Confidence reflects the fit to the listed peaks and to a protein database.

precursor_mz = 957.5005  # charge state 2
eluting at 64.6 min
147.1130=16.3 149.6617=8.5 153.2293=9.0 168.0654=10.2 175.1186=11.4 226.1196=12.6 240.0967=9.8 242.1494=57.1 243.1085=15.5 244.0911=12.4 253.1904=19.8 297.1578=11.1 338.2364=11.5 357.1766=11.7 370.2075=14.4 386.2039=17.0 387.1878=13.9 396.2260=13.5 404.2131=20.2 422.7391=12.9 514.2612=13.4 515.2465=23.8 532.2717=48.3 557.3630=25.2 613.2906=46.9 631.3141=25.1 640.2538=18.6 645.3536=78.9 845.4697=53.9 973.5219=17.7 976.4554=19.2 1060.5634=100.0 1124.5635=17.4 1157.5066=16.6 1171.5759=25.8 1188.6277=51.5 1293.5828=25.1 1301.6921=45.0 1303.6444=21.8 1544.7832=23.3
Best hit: LQQNELQSQSLLQQEK
Match confidence: 0.99
Calculated mass: 1912.9854 Da | Error: +0.5 ppm | Matched intensity: 70% | Bonds covered: 11 of 15 | Species: Rattus norvegicus | Neutral mass: 1912.986 Da | Residues the ladder does not order: L1-Q2, N4-E5, S10-L11, Q14-E15
Fragment annotation:
147.1130=16.3(y1) 149.6617=8.5(?) 153.2293=9.0(?) 168.0654=10.2(?) 175.1186=11.4(?) 226.1196=12.6(?) 240.0967=9.8(?) 242.1494=57.1(b2) 243.1085=15.5(internal QN) 244.0911=12.4(internal NE) 253.1904=19.8(?) 297.1578=11.1(?) 338.2364=11.5(?) 357.1766=11.7(internal NEL) 370.2075=14.4(b3) 386.2039=17.0(y3-18) 387.1878=13.9(y3-17) 396.2260=13.5(?) 404.2131=20.2(y3) 422.7391=12.9(?) 514.2612=13.4(y4-18) 515.2465=23.8(y4-17) 532.2717=48.3(y4) 557.3630=25.2(?) 613.2906=46.9(b5) 631.3141=25.1(?) 640.2538=18.6(?) 645.3536=78.9(y5) 845.4697=53.9(y7) 973.5219=17.7(y8) 976.4554=19.2(?) 1060.5634=100.0(y9) 1124.5635=17.4(?) 1157.5066=16.6(?) 1171.5759=25.8(y10-17) 1188.6277=51.5(y10) 1293.5828=25.1(?) 1301.6921=45.0(y11) 1303.6444=21.8(?) 1544.7832=23.3(y13)

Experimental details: The sample analysed here came from Rattus norvegicus. Recorded for this sample: material: beta cell line (insulinoma cells); extract: anti-FLAG co-immunoprecipitate, on-bead tryptic digest. Proteins were proteolysed with trypsin. Data were collected with HCD fragmentation on Q Exactive.